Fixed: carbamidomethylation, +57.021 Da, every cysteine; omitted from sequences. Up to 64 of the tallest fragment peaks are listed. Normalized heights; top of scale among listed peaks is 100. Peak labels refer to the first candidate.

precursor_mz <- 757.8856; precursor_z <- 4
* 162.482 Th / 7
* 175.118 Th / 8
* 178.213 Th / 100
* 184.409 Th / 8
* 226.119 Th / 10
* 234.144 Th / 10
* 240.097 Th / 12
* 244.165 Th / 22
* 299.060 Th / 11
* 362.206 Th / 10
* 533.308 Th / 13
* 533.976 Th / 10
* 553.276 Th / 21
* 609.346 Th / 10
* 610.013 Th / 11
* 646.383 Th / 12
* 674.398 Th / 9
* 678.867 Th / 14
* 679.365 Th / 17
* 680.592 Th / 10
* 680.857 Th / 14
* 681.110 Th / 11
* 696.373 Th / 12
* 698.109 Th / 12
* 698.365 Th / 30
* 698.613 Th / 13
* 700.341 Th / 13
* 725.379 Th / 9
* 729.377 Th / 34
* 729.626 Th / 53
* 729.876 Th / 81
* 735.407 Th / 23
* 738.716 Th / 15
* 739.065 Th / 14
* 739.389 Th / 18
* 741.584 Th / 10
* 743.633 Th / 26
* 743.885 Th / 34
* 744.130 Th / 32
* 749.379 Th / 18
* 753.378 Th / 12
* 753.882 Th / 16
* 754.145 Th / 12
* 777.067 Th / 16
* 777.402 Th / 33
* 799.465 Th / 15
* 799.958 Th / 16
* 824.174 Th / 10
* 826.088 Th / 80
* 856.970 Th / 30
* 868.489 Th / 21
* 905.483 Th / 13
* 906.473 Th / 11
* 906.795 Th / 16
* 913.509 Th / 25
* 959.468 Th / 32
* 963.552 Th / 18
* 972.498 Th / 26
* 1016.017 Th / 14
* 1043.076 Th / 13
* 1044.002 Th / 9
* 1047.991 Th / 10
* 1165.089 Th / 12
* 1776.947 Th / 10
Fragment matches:
826.088 → y21³⁺
777.402 → y20³⁺ isotope
856.970 → y15²⁺
698.365 → y23⁴⁺ isotope
913.509 → y16²⁺
735.407 → y13²⁺
553.276 → b4
679.365 → y12²⁺ isotope
777.067 → y20³⁺
906.795 → y22³⁺
738.716 → y19³⁺
799.465 → y14²⁺
678.867 → y12²⁺
698.613 → y23⁴⁺ 2nd isotope
700.341 → b5
533.308 → y14³⁺
1043.076 → y18²⁺
753.378 → precursor-H2O⁴⁺
698.109 → y23⁴⁺
240.097 → b2
1165.089 → y20²⁺
646.383 → y6
234.144 → y2
609.346 → y16³⁺
Ranking:
1) [-17.0265]-QQAK[+114.0429]FDECVLDKLGWVRPDLGELSK (confidence 99%)
Modifications: cyclisation to pyroglutamate on the N-terminus and a diglycine remnant of ubiquitin on K4
Monoisotopic mass: 3027.5124 Da
Error: +0.3 ppm
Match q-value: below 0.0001
From protein: NADH dehydrogenase [ubiquinone] 1 alpha subcomplex subunit 8 (NDUFA8, P51970)
Location: 103-127
Taxon: Homo sapiens
Order not fixed by the main ion series: Q1-Q2, C8-V9, G14-D19, L20-L23, S24-K25

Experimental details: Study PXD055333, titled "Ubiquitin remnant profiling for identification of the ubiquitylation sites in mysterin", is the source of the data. This one is from Homo sapiens. Recorded for this sample: strain: HEK293T; material: cells; genotype: mysterin RING finger and ATPase mutant (H4014N/K2426A/K2775A) overexpression; extract: K-ε-GG ubiquitin remnant peptide enrichment. Peptides were produced with trypsin as the protease. Instrument used: Orbitrap Fusion Lumos. Fragmentation used: HCD.